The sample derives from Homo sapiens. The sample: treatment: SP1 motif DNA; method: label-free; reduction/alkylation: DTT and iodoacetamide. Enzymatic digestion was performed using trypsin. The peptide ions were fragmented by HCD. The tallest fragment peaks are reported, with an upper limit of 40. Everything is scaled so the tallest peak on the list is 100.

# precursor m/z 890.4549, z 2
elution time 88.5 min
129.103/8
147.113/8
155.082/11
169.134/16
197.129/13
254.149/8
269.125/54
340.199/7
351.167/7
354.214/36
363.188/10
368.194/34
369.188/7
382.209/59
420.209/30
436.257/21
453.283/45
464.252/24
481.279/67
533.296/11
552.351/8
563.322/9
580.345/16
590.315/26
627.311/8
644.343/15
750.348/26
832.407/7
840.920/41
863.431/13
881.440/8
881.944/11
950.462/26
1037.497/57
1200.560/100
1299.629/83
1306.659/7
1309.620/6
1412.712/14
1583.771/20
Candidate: VPGNIVYSSLC(cam)GLGSEK [0.99]
Explained intensity: 91%
Bond coverage: 15 of 16
Source protein: BCL-6 corepressor (BCOR, Q6W2J9)
Residues: 84-100
Taxon: Homo sapiens
Precursor neutral mass: 1778.895 Da
Peak assignments:
ion	m/z
y11	1200.560
y12	1299.629
b5	481.279
internal-PGNI	382.209
y10	1037.497
internal-PGN	269.125
a5	453.283
y16 2+	840.920
b4	368.194
y4	420.209
y7	750.348
y9	950.462
y6	590.315
b5-NH3	464.252
y15	1583.771
a2	169.134
b6	580.345
internal-PGNIVY	644.343
y13	1412.712
y8	863.431
b2	197.129
prec-NH3 2+	881.944
y5	533.296
internal-PG	155.082
y3	363.188
b6-NH3	563.322
a6	552.351
y1	147.113
b3	254.149
prec-H2O 2+	881.440
y1-H2O	129.103
a4	340.199
y16-NH3 2+	832.407
b4-NH3	351.167